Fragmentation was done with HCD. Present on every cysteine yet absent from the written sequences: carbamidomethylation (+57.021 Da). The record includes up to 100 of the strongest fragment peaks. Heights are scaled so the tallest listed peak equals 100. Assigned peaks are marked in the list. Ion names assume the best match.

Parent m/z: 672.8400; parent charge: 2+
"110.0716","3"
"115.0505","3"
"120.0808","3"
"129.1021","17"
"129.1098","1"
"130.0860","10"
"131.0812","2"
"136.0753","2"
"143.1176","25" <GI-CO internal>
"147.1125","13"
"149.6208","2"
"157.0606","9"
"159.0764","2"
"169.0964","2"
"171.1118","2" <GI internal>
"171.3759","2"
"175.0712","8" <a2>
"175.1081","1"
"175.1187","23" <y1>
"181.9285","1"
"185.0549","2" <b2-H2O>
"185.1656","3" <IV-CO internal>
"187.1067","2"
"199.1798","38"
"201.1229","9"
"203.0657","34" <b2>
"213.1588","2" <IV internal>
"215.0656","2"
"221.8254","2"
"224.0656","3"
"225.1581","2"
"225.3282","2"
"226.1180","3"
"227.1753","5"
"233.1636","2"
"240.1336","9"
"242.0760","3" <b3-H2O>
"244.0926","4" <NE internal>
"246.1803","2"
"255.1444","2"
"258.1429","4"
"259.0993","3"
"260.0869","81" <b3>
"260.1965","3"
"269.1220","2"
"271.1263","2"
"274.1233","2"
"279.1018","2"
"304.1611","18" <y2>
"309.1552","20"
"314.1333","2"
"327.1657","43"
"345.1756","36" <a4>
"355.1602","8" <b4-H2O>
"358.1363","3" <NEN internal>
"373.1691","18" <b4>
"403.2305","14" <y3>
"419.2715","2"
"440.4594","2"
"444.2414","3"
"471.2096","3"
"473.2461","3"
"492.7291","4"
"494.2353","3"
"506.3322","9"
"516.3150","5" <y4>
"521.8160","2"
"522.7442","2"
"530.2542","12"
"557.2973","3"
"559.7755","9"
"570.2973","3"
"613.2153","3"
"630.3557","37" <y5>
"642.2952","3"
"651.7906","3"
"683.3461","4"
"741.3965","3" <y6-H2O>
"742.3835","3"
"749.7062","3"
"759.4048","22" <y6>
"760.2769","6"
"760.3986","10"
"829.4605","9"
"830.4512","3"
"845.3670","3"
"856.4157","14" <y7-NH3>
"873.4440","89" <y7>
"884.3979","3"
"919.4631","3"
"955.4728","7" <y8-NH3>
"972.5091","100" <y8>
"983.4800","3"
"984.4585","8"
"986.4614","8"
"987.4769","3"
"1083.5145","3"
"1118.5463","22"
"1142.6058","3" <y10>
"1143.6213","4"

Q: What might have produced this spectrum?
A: SDGIVNENLVER
Confidence: 0.99

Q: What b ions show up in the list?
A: b2, b3 and b4.

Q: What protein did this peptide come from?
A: Ribonucleoside-diphosphate reductase subunit M2 B (RRM2B, Q7LG56), residues 99 to 110 (shared; other genes: 1).

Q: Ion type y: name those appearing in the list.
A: y1, y2, y3, y4, y5, y6, y7, y8 and y10.

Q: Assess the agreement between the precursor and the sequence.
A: Using the theoretical m/z of 672.8413, one obtains an error of -2.0 ppm.